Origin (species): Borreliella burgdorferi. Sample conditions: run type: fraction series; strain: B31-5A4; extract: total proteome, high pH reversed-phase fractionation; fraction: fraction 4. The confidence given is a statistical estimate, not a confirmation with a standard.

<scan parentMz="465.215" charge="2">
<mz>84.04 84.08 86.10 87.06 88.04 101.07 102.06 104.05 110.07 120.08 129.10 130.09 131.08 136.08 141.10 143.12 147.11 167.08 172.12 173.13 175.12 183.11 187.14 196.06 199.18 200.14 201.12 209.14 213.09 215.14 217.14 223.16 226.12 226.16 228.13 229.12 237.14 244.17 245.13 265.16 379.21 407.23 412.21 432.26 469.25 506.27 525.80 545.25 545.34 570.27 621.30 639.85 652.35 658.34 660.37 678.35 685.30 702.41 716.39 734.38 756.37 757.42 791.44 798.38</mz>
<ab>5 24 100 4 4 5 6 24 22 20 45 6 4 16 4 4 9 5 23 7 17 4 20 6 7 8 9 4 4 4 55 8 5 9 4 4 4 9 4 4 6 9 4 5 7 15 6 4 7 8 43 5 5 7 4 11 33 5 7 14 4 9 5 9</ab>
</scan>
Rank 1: MIDTM(+15.99)FR - 99%
Formula: C39H64N10O12S2
Intensity explained: 46%
Cleavages seen: 4 of 6
Identified fragments: 86.10 = imm L/I, 88.04 = imm D, 104.05 = imm M, 120.08 = imm F, 175.12 = y1, 217.14 = a2, 245.13 = b2, 506.27 = y4-CH4SO, 570.27 = y4, 621.30 = y5-CH4SO, 685.30 = y5, 734.38 = y6-CH4SO, 798.38 = y6